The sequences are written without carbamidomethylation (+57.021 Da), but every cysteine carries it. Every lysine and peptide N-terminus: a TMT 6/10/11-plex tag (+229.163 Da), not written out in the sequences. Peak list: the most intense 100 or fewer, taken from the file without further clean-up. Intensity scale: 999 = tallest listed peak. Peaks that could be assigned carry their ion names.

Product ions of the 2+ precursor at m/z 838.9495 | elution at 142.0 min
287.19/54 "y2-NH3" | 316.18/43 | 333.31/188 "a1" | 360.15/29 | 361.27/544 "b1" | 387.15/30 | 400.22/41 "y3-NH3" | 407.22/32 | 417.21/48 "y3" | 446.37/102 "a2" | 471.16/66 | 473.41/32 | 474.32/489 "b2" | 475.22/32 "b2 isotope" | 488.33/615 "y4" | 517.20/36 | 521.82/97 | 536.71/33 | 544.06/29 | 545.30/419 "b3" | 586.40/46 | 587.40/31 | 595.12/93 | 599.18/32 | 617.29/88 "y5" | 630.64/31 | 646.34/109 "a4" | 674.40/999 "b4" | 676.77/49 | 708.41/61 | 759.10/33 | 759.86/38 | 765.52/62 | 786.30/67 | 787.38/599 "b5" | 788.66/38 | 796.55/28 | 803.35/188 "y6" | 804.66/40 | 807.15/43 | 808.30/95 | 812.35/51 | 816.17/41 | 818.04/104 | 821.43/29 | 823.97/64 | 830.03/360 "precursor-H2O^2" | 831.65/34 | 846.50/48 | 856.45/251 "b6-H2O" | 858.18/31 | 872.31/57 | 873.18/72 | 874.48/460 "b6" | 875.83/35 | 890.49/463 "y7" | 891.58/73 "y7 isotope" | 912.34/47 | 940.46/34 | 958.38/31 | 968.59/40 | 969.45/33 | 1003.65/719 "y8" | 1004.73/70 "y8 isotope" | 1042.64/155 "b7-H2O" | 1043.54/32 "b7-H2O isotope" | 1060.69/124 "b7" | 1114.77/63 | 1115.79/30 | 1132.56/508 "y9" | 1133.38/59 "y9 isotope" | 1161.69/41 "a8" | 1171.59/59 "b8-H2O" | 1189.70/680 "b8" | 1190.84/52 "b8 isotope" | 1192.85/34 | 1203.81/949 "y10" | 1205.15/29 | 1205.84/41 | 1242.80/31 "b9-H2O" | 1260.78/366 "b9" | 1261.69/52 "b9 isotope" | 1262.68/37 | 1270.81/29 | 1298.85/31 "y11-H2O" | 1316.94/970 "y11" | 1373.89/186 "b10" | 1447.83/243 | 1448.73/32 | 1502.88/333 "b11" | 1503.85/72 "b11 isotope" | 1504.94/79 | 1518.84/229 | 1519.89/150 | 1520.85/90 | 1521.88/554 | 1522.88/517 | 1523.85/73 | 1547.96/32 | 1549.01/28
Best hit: MLAELSWEALER (prob. 0.99)
Formula: C72[13C]4H122N17[15N]O22S; Monoisotopic mass: 1675.8806 Da; Error: +2.3 ppm; Bond coverage: 11 of 11; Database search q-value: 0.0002; Protein match: Narbonolide/10-deoxymethynolide synthase PikA1 (PAPYR_8948, A0ABQ8U9J5); Protein positions: 11746-11757; Protein's organism: Paratrimastix pyriformis; Neutral mass: 1675.884 Da

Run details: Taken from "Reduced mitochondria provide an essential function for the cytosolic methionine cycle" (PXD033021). Taxon: Paratrimastix pyriformis. Sample conditions: material: cells; tmt channels: differential centrifugation subcellular fractions (LOPIT). The peptides result from digestion with trypsin. Instrument: Orbitrap Fusion, CID. Fragment m/z values are accurate only to about 0.5.